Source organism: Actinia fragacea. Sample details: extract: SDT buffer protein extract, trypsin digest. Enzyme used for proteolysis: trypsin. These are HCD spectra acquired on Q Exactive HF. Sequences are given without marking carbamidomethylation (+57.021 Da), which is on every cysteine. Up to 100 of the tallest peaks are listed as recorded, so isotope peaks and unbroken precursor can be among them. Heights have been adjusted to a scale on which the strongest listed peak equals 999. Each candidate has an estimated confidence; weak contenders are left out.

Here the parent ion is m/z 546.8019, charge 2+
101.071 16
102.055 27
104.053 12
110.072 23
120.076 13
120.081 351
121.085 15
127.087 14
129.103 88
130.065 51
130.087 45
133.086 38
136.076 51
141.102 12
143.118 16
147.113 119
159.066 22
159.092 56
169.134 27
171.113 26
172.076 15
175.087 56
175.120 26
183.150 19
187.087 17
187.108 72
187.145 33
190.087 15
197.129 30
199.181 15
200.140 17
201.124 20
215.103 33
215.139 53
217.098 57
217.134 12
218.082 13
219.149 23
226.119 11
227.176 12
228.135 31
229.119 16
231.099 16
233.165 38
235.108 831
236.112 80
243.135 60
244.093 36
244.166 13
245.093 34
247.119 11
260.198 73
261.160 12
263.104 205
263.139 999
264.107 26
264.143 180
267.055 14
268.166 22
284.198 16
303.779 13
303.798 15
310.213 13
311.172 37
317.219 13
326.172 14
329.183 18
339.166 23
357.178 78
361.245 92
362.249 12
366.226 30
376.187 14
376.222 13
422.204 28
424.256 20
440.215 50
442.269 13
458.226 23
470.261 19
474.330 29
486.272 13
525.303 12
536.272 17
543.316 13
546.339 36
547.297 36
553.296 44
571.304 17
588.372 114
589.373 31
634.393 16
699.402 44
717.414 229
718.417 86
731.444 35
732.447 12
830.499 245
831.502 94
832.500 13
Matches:
1) DFLENLTLK: 99%
Molecular formula: C50H81N11O16 | Precursor mass error: +2.7 ppm | Intensity explained: 57% | Cleavages seen: 7 of 8 | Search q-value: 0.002 | From protein: procollagen-proline 3-dioxygenase (LOC116308765, A0A6P8J5V7) | Protein positions: 22-30 | Cleavage: one end was not made by the enzyme | Stretches of unproven order: D1-F2
Fragment ions: E immonium = 102.055, F immonium = 120.081, F immonium isotope = 121.085, y1-H2O = 129.103, y1-NH3 = 130.087, y1 = 147.113, internal-LT-CO = 187.145, internal-LT-H2O = 197.129, internal-NL-CO = 200.140, internal-LT = 215.139, internal-NL = 228.135, internal-FL-CO = 233.165, a2 = 235.108, a2 isotope = 236.112, internal-LE = 243.135, internal-EN = 244.093, b2-H2O = 245.093, y2 = 260.198, internal-FL = 261.160, b2 = 263.104, b2 isotope = 264.107, internal-NLT-H2O = 311.172, internal-NLT = 329.183, internal-LEN-H2O = 339.166, internal-LEN = 357.178, y3 = 361.245, y3 isotope = 362.249, b3 = 376.187, internal-NLTL = 442.269, internal-ENLT = 458.226, internal-LENL = 470.261, y4 = 474.330, y5 = 588.372, y5 isotope = 589.373, y6-H2O = 699.402, y6 = 717.414, y6 isotope = 718.417, y7 = 830.499, y7 isotope = 831.502, y7 2nd isotope = 832.500